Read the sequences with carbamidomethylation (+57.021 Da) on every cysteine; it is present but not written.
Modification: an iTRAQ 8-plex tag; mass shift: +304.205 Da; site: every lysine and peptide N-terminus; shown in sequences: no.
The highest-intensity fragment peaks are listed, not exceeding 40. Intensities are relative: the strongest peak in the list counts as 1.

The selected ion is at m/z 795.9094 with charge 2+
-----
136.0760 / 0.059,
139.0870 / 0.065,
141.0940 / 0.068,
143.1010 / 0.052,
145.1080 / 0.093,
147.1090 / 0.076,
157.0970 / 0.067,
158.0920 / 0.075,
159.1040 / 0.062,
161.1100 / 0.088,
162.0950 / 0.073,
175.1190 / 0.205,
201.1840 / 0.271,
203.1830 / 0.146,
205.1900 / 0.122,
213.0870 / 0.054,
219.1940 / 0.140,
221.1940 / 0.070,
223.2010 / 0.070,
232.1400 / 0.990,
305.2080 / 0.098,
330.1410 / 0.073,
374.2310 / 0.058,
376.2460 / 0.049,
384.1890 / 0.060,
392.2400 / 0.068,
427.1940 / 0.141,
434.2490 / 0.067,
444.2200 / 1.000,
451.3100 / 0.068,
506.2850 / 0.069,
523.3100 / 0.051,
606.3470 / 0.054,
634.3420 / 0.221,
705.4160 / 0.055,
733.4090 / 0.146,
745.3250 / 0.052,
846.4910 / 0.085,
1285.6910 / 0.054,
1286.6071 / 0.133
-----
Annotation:
m/z 175.1190: y1 +R
m/z 232.1400: y2 +G
m/z 444.2200: y4 +PD
m/z 745.3250: y6 +WD
m/z 392.2400: b1 +S
m/z 506.2850: b2 +N
m/z 634.3420: b3 +Q
m/z 733.4090: b4 +V
m/z 846.4910: b5 +I
m/z 158.0920: y1-NH3
m/z 330.1410: y3-NH3
m/z 427.1940: y4-NH3
m/z 606.3470: a3
m/z 705.4160: a4
m/z 213.0870: DP internal
Match: SNQVIWDPDGR (confident)
PTMs: only the fixed ones
Calculated monoisotopic mass: 1589.8105 Da
Precursor error: -3.9 ppm
Share of listed intensity explained: 60%
From protein: Translation initiation factor beta propellor-like domain-containing protein (PTTT1_LOCUS53454, A0A8J9X8R0)
Residues: 62-72
Residues the ladder does not order: W6-D7, P8-D9

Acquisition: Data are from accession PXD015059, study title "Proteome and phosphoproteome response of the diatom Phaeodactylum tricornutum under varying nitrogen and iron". Organism(s): Phaeodactylum tricornutum. The enzyme used for digestion was trypsin. The instrument was LTQ Orbitrap Velos.